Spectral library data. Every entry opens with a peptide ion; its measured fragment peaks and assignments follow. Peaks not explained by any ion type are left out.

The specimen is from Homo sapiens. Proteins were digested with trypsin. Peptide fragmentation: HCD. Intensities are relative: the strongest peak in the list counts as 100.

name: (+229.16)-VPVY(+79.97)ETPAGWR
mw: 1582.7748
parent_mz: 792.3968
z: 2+
MZ: [102.055,112.087,136.076,158.093,159.092,175.119,216.042,230.170,301.244,329.239,344.172,361.198,401.194,412.198,418.219,426.292,440.158,474.127,525.360,569.201,569.284,586.309,670.247,687.359,783.889,816.399,980.467,1059.427,1255.551]
intensity: [2,2,2,3,5,16,4,100,61,62,2,4,2,2,7,2,7,2,2,4,4,12,2,6,3,3,3,4,14]
assignment: ["immonium E","immonium R-NH3","immonium Y","y(1)-NH3","immonium W","y(1)","immonium Y(ph)","whole tag","a(1)","b(1)","y(2)-NH3","y(2)","y(3)-NH3","internal-PAGW","y(3)","b(2)","internal-PVY(+79.97)","internal-Y(+79.97)ET","b(3)","internal-PVY(+79.97)E","y(5)-NH3","y(5)","internal-PVY(+79.97)ET","y(6)","prec-NH3^2","y(7)","b(6)-H2O","y(8)","y(10)"]
Estimated probability: 0.99

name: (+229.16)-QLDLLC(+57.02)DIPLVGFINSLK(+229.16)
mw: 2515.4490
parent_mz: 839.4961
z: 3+
MZ: [101.072,120.081,133.043,183.150,202.082,211.144,230.171,276.066,310.213,358.229,367.234,376.276,389.149,471.314,489.361,576.393,586.341,627.387,690.435,699.424,803.519,812.509,950.589,951.597,1007.611,1087.567,1106.681,1200.651,1316.814]
intensity: [4,42,16,46,4,34,42,27,15,6,7,55,5,6,36,26,45,6,59,60,16,46,5,6,52,100,6,41,16]
assignment: ["immonium Q","immonium F","immonium C(cam)","internal-IP-CO","internal-NS","internal-IP","whole tag","internal-C(+57.02)D","internal-PLV","b(1)","internal-PLVG","y(1)","internal-LC(+57.02)D","b(2)","y(2)","y(3)","b(3)","internal-PLVGFI","y(4)","b(4)","y(5)","b(5)","y(6)","y(6) isotope","y(7)","b(7)","y(8)","b(8)","y(10)"]
Estimated probability: 0.99

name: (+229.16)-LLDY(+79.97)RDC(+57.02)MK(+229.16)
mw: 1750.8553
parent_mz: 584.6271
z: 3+
MZ: [112.087,133.043,136.076,216.042,230.170,315.259,343.254,376.275,428.343,456.337,461.229,469.740,485.751,507.316,515.164,543.265,551.966,571.364,578.621,582.249,591.255,640.254,648.768,667.347,705.309,782.372,814.394,1068.490]
intensity: [2,3,2,13,52,10,19,24,3,12,4,3,5,16,3,10,12,85,12,5,100,2,6,16,7,14,6,2]
assignment: ["immonium R-NH3","immonium C(cam)","immonium Y","immonium Y(ph)","whole tag","a(1)","b(1)","y(1)","a(2)","b(2)","y(5)-NH3^2","y(5)^2","b(5)^2","y(2)","internal-DY(+79.97)R","b(6)^2","prec-H3PO4^3","b(3)","prec-H2O^3","y(6)-H2O^2","y(6)^2","y(7)-NH3^2","y(7)^2","y(3)","y(8)^2","y(4)","b(4)","b(6)-NH3"]
Estimated probability: 0.99

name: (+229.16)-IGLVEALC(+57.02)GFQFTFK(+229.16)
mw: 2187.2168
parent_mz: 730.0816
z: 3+
MZ: [101.071,120.081,133.043,218.060,230.170,376.276,485.365,513.360,523.344,612.428,624.392,741.472,771.460,784.514,812.508,925.591,1142.643]
intensity: [18,99,14,14,38,58,11,40,52,38,43,73,55,13,100,36,12]
assignment: ["immonium Q","immonium F","immonium C(cam)","internal-C(+57.02)G","whole tag","y(1)","a(3)","b(3)","y(2)","b(4)","y(3)","b(5)","y(4)","a(6)","b(6)","b(7)","b(9)"]
Estimated probability: 0.99

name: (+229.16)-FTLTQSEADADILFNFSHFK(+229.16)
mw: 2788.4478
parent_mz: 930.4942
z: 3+
MZ: [101.072,102.056,110.072,120.081,159.077,187.072,197.129,199.071,215.139,216.098,217.082,225.098,229.118,230.170,258.108,262.119,302.098,330.706,349.244,373.136,374.220,376.276,377.239,403.146,478.287,504.778,523.345,578.311,591.371,660.403,692.418,747.435,802.464,820.477,894.500,907.507,908.509,1008.546,1036.554,1107.591,1108.591,1155.616,1222.620,1268.695,1269.700,1408.683,1409.683,1521.761]
intensity: [15,15,72,45,4,10,8,7,3,4,10,8,7,100,7,8,9,14,7,11,6,68,11,8,14,4,59,7,23,27,31,25,3,31,12,10,11,18,18,6,8,17,12,6,9,31,39,7]
assignment: ["immonium Q","immonium E","immonium H","immonium F","internal-AD-CO","internal-AD","internal-TL-H2O","internal-SE-H2O","internal-TL","internal-QS","internal-SE","internal-SH","internal-DI","whole tag","internal-ADA","internal-FN","internal-DAD","y(3)^2","a(1)","internal-ADAD","y(4)^2","y(1)","b(1)","internal-SEAD","b(2)","y(6)^2","y(2)","y(7)^2","b(3)","y(3)","b(4)","y(4)","b(5)-H2O","b(5)","y(5)","b(6)","b(6) isotope","y(6)","b(7)","b(8)","b(8) isotope","y(7)","b(9)","y(8)","y(8) isotope","b(11)","b(11) isotope","b(12)"]
Estimated probability: 0.99